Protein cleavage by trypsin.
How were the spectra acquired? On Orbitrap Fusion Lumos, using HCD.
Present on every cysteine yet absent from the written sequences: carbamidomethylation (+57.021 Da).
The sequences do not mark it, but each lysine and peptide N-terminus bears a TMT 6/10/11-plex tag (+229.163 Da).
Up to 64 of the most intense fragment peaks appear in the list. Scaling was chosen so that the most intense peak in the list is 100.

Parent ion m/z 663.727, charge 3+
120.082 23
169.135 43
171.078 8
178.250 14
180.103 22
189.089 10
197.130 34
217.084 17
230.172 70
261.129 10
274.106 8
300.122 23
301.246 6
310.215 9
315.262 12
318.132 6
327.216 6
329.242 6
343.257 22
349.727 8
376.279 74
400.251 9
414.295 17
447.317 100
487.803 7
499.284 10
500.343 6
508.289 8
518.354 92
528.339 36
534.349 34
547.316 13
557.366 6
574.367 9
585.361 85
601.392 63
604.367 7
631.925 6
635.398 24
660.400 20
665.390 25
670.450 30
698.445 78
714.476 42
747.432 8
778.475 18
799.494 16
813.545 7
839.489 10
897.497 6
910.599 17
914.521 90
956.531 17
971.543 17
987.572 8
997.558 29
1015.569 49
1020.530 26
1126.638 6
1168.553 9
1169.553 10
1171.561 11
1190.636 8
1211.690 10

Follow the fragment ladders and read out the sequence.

The precursor m/z of 663.727 at charge 3+ translates to a neutral mass of 1988.159 Da.

We read the y series from the C-terminus, starting from water plus a proton (19.018):
y1 376.279: +357.261 = K(+229.16)
y2 447.317: +71.038 = A
y3 518.354: +71.037 = A
y4 665.390: +147.036 = M(+15.99)
y5 778.475: +113.085 = L/I
Going from the last y ion to the whole peptide (MH+): 1210.69 = a gap (residues unknown)

b-ion series, N-terminus onward, starting at 1.007 (a proton):
b1 343.257: +342.250 = L/I with the terminal +229.16
b2 414.295: +71.038 = A
b3 528.339: +114.044 = N
b4 585.361: +57.022 = G
b5 698.445: +113.084 = L/I
b6 799.494: +101.049 = T
b7 914.521: +115.027 = D
b8 1015.569: +101.048 = T
b10 1211.690: +196.121 = possibly P + V

Combined: LANGLTDT[gap 196.121]LM[Oxidation]AAK. These steps give only the mass of each gap. L = Leu or Ile.

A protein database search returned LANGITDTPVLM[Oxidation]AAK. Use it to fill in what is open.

- PV: calculated 196.121, observed 196.121
Peptide mass: 1988.138 Da (calculated).

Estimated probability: 99%
Ion assignments: [(376.279, "y1"), (447.317, "y2"), (518.354, "y3"), (665.390, "y4"), (778.475, "y5"), (487.803, "y7(2+)"), (343.257, "b1"), (414.295, "b2"), (528.339, "b3"), (585.361, "b4"), (698.445, "b5"), (799.494, "b6"), (914.521, "b7"), (1015.569, "b8"), (1211.690, "b10"), (601.392, "y4-CH4SO"), (714.476, "y5-CH4SO"), (813.545, "y6-CH4SO"), (910.599, "y7-CH4SO"), (897.497, "b7-NH3"), (997.558, "b8-H2O"), (315.262, "a1"), (500.343, "a3"), (557.366, "a4"), (670.450, "a5"), (987.572, "a8"), (169.135, "internal PV-CO"), (189.089, "internal TD-CO"), (197.130, "internal PV"), (217.084, "internal TD"), (261.129, "internal LM[Oxidation]"), (300.122, "internal TDT-H2O"), (310.215, "internal PVL"), (318.132, "internal TDT"), (230.172, "tag ion")]